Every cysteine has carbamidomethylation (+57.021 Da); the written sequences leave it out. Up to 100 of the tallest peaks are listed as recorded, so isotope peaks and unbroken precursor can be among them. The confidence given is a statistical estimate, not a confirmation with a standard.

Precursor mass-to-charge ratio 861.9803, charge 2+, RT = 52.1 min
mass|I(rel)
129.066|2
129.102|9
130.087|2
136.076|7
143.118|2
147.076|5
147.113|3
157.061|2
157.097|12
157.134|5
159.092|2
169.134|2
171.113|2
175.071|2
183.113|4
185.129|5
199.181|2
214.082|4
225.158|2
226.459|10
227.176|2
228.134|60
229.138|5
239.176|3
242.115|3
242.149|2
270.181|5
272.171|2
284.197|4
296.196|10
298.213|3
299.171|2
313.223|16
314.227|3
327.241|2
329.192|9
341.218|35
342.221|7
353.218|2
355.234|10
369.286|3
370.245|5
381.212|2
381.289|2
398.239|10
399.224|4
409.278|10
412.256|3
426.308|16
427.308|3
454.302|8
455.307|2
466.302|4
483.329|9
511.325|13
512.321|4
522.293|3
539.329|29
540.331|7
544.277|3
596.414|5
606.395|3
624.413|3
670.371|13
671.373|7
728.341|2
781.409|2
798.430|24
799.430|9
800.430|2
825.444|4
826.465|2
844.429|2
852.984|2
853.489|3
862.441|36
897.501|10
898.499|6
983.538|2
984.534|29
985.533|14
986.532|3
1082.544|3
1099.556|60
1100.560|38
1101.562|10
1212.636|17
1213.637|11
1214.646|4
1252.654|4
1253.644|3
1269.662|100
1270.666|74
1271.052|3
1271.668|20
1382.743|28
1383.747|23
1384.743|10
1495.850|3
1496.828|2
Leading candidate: GVALLGIDSVQMPIGPR
How sure: 99%
PTMs: none; Elemental formula: C76H131N21O22S; Calculated mass: 1721.9498 Da; Neutral mass: 1721.946 Da; Residues whose order the peaks leave open: G1-V2, P13-I14, P16-R17
Assigned peaks: 129.102 = a2, 143.118 = int. VA-CO, 157.097 = b2, 157.134 = int. AL-CO, 171.113 = int. VA, 185.129 = int. AL, 199.181 = int. LL-CO, 227.176 = int. LL, 228.134 = b3, 229.138 = b3 iso1, 272.171 = y2, 284.197 = int. VAL, 298.213 = int. ALL, 313.223 = a4, 314.227 = a4 iso1, 329.192 = y3, 341.218 = b4, 342.221 = b4 iso1, 355.234 = int. ALLG, 399.224 = int. LGID, 426.308 = a5, 427.308 = a5 iso1, 454.302 = b5, 455.307 = b5 iso1, 483.329 = a6, 511.325 = b6, 539.329 = y5, 540.331 = y5 iso1, 596.414 = a7, 606.395 = b7-H2O, 624.413 = b7, 670.371 = y6, 671.373 = y6 iso1, 781.409 = y7-NH3, 798.430 = y7, 799.430 = y7 iso1, 800.430 = y7 iso2, 826.465 = b9, 852.984 = parent-H2O++, 853.489 = parent-H2O++ iso1, 897.501 = y8, 898.499 = y8 iso1, 984.534 = y9, 985.533 = y9 iso1, 986.532 = y9 iso2, 1082.544 = y10-NH3, 1099.556 = y10, 1100.560 = y10 iso1, 1101.562 = y10 iso2, 1212.636 = y11, 1213.637 = y11 iso1, 1214.646 = y11 iso2, 1269.662 = y12, 1270.666 = y12 iso1, 1271.668 = y12 iso2, 1382.743 = y13, 1383.747 = y13 iso1, 1384.743 = y13 iso2, 1495.850 = y14

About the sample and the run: Experimental condition: organism: Mycobacterium smegmatis; material: cell lysate immunoprecipitate; treatment: anti-FLAG pull-down; time: 12 h growth. Protease: trypsin. Instrument used: orbitrap. Fragmentation used: HCD.